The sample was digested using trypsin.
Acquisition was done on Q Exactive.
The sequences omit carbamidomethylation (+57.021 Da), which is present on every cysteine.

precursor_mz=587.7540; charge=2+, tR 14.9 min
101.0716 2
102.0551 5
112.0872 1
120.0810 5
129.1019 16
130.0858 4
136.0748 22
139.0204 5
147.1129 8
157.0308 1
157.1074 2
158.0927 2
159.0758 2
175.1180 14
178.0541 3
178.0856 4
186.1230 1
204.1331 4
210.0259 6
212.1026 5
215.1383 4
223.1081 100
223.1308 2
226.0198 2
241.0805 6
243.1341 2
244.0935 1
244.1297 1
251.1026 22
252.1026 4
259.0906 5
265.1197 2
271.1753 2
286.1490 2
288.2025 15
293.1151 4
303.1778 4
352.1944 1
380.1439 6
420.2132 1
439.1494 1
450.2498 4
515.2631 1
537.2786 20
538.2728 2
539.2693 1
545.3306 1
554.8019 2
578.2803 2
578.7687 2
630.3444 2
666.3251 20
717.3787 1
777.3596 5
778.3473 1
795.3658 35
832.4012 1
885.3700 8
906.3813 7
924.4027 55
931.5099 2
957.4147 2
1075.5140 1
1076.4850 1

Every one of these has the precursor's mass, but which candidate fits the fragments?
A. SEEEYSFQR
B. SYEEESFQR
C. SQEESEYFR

Answer: B, SYEEESFQR.

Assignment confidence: 0.99
Fragment ions: y1 = 175.1180; y2 = 303.1778; y3 = 450.2498; y4 = 537.2786; y5 = 666.3251; y6 = 795.3658; y7 = 924.4027; b2 = 251.1026; b3 = 380.1439; y1-18 = 157.1074; y1-17 = 158.0927; y2-17 = 286.1490; y6-18 = 777.3596; y6-17 = 778.3473; y7-18 = 906.3813; a2 = 223.1081; int(EE-18) = 241.0805; int(EE) = 259.0906; int(YE-28) = 265.1197; int(YE) = 293.1151; imm. Q = 101.0716; imm. E = 102.0551; imm. R-17 = 112.0872; imm. F = 120.0810; imm. Y = 136.0748